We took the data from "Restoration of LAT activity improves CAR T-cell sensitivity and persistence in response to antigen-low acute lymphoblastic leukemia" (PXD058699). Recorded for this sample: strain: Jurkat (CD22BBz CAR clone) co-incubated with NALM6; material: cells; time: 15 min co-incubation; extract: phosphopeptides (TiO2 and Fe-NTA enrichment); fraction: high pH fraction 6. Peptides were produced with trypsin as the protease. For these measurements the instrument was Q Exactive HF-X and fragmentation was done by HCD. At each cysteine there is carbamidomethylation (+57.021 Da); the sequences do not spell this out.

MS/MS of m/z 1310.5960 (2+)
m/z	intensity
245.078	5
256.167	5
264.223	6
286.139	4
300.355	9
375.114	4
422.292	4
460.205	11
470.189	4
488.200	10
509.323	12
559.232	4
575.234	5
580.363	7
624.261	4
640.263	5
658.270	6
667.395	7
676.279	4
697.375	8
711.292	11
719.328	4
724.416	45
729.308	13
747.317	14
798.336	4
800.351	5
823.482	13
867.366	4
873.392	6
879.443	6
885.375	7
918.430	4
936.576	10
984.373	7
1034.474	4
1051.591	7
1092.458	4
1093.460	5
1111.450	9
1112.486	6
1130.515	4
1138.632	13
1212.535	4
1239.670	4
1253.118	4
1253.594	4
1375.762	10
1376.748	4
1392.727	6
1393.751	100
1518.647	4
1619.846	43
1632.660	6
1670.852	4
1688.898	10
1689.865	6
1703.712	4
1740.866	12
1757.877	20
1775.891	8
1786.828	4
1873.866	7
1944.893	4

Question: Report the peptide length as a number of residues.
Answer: Number of residues: 27.

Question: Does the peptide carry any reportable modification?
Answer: Reportable modification: yes; phosphorylation on S10 and a SILAC label on K27.

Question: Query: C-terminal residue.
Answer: K, that is, lysine.

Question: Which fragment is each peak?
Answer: y2 (264.223) | y4 (422.292) | y5 (509.323) | y6 (580.363) | y7 (667.395) | y8 (724.416) | y9 (823.482) | y10 (936.576) | y11 (1051.591) | y12 (1138.632) | y13 (1239.670) | y15 (1393.751) | y15^2 (697.375) | y17 (1619.846) | y18 (1786.828) | y19 (1873.866) | y20 (1944.893) | b4 (375.114) | b5 (488.200) | b6 (575.234) | b7 (676.279) | b8 (747.317) | y15-H2O (1375.762) | y19-H3PO4 (1775.891) | b5-H2O (470.189) | b7-H2O (658.270) | b8-H2O (729.308) | a5 (460.205) | int. DGL (286.139)

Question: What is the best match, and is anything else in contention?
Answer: SDDGLSTASS(ph)PEPGTSDLVGSASSALK(+4) - probable, 90% or SDDGLSTAS(ph)SPEPGTSDLVGSASSALK(+4) - unlikely, 5%

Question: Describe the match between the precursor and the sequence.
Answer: Against the calculated m/z of 1310.5942, the error is +1.4 ppm.

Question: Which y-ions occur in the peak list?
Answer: y2, y4, y5, y6, y7, y8, y9, y10, y11, y12, y13, y15, y17, y18, y19 and y20.

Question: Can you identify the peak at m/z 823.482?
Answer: It is y9 at m/z 823.482: the last 9 residues (VGSASSALK), charge 1+.